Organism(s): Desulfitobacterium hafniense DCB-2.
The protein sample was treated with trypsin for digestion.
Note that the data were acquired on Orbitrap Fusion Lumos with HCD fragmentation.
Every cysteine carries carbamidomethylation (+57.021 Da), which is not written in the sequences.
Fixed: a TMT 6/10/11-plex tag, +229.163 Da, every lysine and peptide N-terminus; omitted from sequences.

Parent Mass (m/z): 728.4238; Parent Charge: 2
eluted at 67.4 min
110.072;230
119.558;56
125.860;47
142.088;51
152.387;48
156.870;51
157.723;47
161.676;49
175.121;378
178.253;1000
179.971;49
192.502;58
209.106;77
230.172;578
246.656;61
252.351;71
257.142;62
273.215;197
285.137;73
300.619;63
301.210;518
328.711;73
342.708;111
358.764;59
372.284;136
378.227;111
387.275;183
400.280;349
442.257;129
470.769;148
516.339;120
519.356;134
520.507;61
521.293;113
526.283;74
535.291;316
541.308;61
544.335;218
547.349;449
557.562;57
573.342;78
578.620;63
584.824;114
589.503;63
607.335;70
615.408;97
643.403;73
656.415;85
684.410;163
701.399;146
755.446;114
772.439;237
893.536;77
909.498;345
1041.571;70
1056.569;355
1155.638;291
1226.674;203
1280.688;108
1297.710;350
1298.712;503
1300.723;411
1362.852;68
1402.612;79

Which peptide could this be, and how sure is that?
AVFHAQGEVIR
Estimated confidence: 99%

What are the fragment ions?
ion	m/z
y1+	175.12
y3+	387.28
y5+	573.34
y6+	701.40
y7+	772.44
y8+	909.50
y9+	1056.57
y10+	1155.64
b1+	301.21
b2+	400.28
b3+	547.35
b4+	684.41
b5+	755.45
b5++	378.23
b6++	442.26
b7++	470.77
b8++	535.29
b9++	584.82
b8-H2O++	526.28
a1+	273.22
a2+	372.28
a3+	519.36
a4+	656.42
internal-HA	209.11
internal-FH-CO	257.14
internal-FH	285.14
Imm-H	110.07
tag ion	230.17

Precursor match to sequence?
The expected m/z is 728.4171, making the error +9.2 ppm.

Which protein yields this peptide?
Bifunctional protein GlmU (glmU, B8FY55), residues 202 to 212.